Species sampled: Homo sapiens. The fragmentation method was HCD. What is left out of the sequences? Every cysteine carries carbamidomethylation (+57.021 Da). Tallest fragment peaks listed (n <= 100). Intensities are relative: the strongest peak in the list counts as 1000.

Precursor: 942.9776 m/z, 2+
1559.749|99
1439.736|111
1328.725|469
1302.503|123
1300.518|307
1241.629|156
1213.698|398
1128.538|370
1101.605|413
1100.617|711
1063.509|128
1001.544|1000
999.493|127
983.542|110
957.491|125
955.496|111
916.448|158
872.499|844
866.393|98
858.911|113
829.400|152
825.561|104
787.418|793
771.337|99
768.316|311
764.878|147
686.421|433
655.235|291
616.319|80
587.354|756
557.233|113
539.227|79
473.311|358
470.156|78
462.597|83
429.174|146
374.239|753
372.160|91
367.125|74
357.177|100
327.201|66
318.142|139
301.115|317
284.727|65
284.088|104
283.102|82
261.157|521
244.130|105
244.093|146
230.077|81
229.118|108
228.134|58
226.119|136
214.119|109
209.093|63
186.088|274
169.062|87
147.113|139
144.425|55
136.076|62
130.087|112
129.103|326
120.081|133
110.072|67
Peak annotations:
129.103  y1-H2O
130.087  y1-NH3
147.113  y1
169.062  b2-NH3
186.088  b2
214.119  internal VN
228.134  internal LN
229.118  internal DL
230.077  internal ND
244.093  internal DQ
244.130  y2-NH3
261.157  y2
283.102  b3-H2O
284.088  b3-NH3
301.115  b3
327.201  internal NVL
357.177  internal QDL
374.239  y3
429.174  b4
473.311  y4
539.227  b5-H2O
557.233  b5
587.354  y5
655.235  b6-NH3
686.421  y6
768.316  b7-NH3
872.499  y7
983.542  y8-H2O
1001.544  y8
1100.617  y9
1213.698  y10
1328.725  y11
Possible identities: {"ANDQQDLVEWVNVLNK": "99%"}
Modifications: none; Protein match: Pleckstrin homology domain-containing family A member 1 (PLEKHA1, Q9HB21); Position in protein: 94-109; Measured neutral mass: 1883.941 Da